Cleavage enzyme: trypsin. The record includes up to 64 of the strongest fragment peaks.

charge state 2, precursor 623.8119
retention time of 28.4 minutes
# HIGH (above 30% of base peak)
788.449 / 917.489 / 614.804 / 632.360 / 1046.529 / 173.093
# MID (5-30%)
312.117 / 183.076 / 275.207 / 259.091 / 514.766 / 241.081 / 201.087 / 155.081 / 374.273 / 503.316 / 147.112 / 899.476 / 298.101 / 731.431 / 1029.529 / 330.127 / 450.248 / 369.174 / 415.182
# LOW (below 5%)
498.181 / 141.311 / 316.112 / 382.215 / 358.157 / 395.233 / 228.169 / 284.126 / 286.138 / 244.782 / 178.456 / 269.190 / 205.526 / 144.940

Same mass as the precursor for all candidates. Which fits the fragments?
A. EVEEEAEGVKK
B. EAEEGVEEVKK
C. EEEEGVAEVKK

EAEEGVEEVKK, candidate B.

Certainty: 99%
Peak assignments:
m/z 147.112: y1
m/z 173.093: a2
m/z 183.076: b2-H2O
m/z 201.087: b2
m/z 228.169: int(VK)
m/z 241.081: int(EE-H2O)
m/z 259.091: int(EE)
m/z 275.207: y2
m/z 286.138: int(EGV)
m/z 298.101: int(EEG-H2O)
m/z 312.117: b3-H2O
m/z 316.112: int(EEG)
m/z 330.127: b3
m/z 358.157: int(VEE)
m/z 374.273: y3
m/z 415.182: int(EEGV)
m/z 450.248: y8-H2O 2+
m/z 498.181: b5-H2O
m/z 503.316: y4
m/z 514.766: y9-H2O 2+
m/z 614.804: prec-H2O 2+
m/z 632.360: y5
m/z 731.431: y6
m/z 788.449: y7
m/z 899.476: y8-H2O
m/z 917.489: y8
m/z 1046.529: y9